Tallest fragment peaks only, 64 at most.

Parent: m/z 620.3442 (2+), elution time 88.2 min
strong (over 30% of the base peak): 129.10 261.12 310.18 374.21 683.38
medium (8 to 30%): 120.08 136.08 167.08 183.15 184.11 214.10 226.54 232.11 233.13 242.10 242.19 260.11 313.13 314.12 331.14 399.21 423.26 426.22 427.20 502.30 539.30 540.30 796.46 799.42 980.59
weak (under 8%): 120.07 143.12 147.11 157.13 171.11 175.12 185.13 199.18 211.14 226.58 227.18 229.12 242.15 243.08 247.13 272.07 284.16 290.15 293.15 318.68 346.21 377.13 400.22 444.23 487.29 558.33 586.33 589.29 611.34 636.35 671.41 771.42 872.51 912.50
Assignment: QMALLPYLKY
P(correct): 99%
Elemental formula: C60H94N12O14S | Calculated mass: 1238.6733 Da | Precursor error: +0.4 ppm | Backbone bonds with an ion: 7 of 9 | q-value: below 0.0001 | Taxon: Fervidobacterium pennivorans | Precursor neutral mass: 1238.674 Da | Order taken from the database: Q1-M2, K9-Y10
Fragment ions:
136.08 → imm. Y
157.13 → AL-CO internal
183.15 → LP-CO internal
185.13 → AL internal
199.18 → LL-CO internal
211.14 → LP internal
227.18 → LL internal
232.11 → a2
233.13 → PY-CO internal
242.10 → b2-H2O
242.19 → LK internal
243.08 → b2-NH3
260.11 → b2
261.12 → PY internal
293.15 → y2-NH3
310.18 → y2
313.13 → b3-H2O
314.12 → b3-NH3
331.14 → b3
374.21 → LPY internal
423.26 → y3
426.22 → b4-H2O
427.20 → b4-NH3
444.23 → b4
487.29 → LLPY internal
502.30 → PYLK internal
539.30 → b5-H2O
586.33 → y4
611.34 → prec-H2O++
636.35 → b6-H2O
683.38 → y5
796.46 → y6
799.42 → b7-H2O
912.50 → b8-H2O
980.59 → y8

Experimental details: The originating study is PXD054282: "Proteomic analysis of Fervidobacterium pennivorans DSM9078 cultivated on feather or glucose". This one is from Fervidobacterium pennivorans DSM 9078. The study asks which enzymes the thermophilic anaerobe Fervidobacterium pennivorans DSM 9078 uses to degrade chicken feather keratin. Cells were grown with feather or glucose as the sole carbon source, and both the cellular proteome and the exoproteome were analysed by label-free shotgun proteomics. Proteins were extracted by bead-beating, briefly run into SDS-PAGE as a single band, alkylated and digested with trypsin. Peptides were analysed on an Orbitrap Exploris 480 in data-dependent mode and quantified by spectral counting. The peptides come from proteins digested with trypsin. The mass spectrometer used for acquisition was Orbitrap Exploris 480.